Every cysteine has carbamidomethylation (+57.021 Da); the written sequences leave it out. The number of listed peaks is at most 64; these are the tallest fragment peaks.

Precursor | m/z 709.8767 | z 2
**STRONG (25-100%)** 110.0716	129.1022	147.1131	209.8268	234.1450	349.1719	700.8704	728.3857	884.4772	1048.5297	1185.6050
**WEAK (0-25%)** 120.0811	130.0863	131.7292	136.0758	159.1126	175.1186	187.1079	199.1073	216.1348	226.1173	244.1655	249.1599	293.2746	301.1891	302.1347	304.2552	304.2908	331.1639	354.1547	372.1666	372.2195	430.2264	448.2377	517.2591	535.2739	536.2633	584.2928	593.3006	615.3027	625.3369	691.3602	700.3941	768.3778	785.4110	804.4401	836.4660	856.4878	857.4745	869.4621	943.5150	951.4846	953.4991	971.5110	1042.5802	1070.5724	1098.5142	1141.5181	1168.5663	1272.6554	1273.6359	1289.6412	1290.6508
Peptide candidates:
  RGCQLLGVSVDSK (near certain)
Molecular formula: C58H103N19O20S; Calculated mass: 1417.7347 Da; Mass error: +2.9 ppm; Intensity explained: 68%; Bond coverage: 8 of 12; From protein: Putative alkyl hydroperoxide reductase/ Thiol specific antioxidant/ Mal allergen (TGGT1_217890, A0A125YNG7); Residues: 68-80; Neutral mass: 1417.739 Da; Order taken from the database: R1-L5
Annotation: 129.1022 -> y1-18, 130.0863 -> y1-17, 147.1131 -> y1, 159.1126 -> internal VS-28, 187.1079 -> internal VS, 216.1348 -> y2-18, 234.1450 -> y2, 302.1347 -> internal SVD, 331.1639 -> y3-18, 349.1719 -> y3, 430.2264 -> y4-18, 448.2377 -> y4, 517.2591 -> y5-18, 535.2739 -> y5, 584.2928 -> b11-18^2+, 593.3006 -> b11^2+, 615.3027 -> b5, 691.3602 -> y7, 700.3941 -> a6, 700.8704 -> parent-18^2+, 728.3857 -> b6, 768.3778 -> b7-17, 785.4110 -> b7, 804.4401 -> y8, 856.4878 -> a8, 884.4772 -> b8, 943.5150 -> a9, 953.4991 -> b9-18, 971.5110 -> b9, 1042.5802 -> a10, 1070.5724 -> b10, 1168.5663 -> b11-17, 1185.6050 -> b11, 1272.6554 -> b12

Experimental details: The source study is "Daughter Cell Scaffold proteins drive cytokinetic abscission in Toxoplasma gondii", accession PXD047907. This one is from Toxoplasma gondii GT1. The study characterises Daughter Cell Scaffold proteins (DCS1, DCS2, PP2A-B2/DCS3) needed for cytokinetic abscission in Toxoplasma gondii tachyzoites. HA-tagged auxin-degradable strains and the parental Tir1 strain were used in anti-HA co-immunoprecipitations, with input and bound fractions analysed by mass spectrometry to find interacting partners. The sample: material: tachyzoites. Digestion protease: trypsin. MS used: Q Exactive.